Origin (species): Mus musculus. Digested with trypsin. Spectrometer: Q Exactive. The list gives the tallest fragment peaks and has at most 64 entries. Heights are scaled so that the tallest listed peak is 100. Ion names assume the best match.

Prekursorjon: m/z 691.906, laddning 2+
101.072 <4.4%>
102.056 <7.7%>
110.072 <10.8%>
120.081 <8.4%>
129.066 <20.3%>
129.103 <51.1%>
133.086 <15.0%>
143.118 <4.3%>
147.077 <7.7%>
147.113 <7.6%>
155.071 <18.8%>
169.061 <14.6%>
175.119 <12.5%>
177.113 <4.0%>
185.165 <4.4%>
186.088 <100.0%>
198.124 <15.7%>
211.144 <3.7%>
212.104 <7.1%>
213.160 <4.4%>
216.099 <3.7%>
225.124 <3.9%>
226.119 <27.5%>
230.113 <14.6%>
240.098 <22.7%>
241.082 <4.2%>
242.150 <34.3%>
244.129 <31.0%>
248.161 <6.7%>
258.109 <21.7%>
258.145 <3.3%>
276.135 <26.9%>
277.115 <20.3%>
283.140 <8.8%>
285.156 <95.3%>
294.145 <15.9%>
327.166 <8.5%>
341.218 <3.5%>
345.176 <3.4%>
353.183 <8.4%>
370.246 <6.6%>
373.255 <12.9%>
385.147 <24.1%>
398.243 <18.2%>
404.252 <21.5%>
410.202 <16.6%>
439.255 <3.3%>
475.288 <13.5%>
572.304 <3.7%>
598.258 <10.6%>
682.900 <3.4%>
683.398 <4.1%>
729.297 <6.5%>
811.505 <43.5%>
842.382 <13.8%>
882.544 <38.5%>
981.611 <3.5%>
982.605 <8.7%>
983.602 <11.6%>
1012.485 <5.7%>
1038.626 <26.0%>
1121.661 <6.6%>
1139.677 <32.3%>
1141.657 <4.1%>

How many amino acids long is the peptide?
Its length is 13 residues.

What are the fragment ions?
175.119 y1 +R, 373.255 y3 +VV, 811.505 y7, 882.544 y8 +A, 981.611 y9 +V, 1038.626 y10 +G, 1139.677 y11 +T, 244.129 b2 +N(deam)K, 345.176 b3 +T, 572.304 b6 +GVA, 1121.661 y11-H2O, 226.119 b2-H2O, 327.166 b3-H2O, 682.900 prec-H2O^2, 258.145 internal TGV, 439.255 internal PIID, 683.398 prec-H2O^2 13C

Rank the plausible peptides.
- N(deam)KTGVAPIIDVVR	0.99

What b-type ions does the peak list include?
b2, b3 and b6.